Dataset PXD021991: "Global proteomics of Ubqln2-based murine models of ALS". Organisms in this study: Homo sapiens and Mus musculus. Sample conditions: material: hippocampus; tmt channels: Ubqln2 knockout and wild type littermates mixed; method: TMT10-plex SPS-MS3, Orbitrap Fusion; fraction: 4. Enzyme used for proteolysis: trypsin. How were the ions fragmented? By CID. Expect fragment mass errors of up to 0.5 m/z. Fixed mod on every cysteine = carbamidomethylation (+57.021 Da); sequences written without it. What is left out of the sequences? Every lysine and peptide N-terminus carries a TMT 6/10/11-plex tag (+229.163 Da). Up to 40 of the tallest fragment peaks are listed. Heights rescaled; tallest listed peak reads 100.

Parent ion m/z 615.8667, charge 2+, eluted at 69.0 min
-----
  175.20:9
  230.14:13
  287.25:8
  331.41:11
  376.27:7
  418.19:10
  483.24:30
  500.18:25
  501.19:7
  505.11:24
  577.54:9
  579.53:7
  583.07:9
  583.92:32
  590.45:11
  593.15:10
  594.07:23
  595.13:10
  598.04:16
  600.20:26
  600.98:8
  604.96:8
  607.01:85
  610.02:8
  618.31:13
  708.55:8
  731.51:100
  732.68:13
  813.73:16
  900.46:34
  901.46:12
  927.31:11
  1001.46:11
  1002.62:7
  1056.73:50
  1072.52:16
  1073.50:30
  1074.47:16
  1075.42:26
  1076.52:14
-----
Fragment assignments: 175.20 (y1), 331.41 (b1), 418.19 (b2), 483.24 (y4-NH3), 500.18 (y4), 501.19 (y4 isotope), 505.11 (b3), 600.20 (b4-H2O), 607.01 (prec-H2O++), 618.31 (b4), 708.55 (y6-H2O), 731.51 (b5), 732.68 (b5 isotope), 900.46 (y8), 901.46 (y8 isotope), 927.31 (b7), 1056.73 (b8)
Likeliest peptide: TSSIIPVER
Match confidence: high
Modified residues: only the fixed ones
Cleavages seen: 7 of 8
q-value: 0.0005
Order not fixed by the main ion series: P6-V7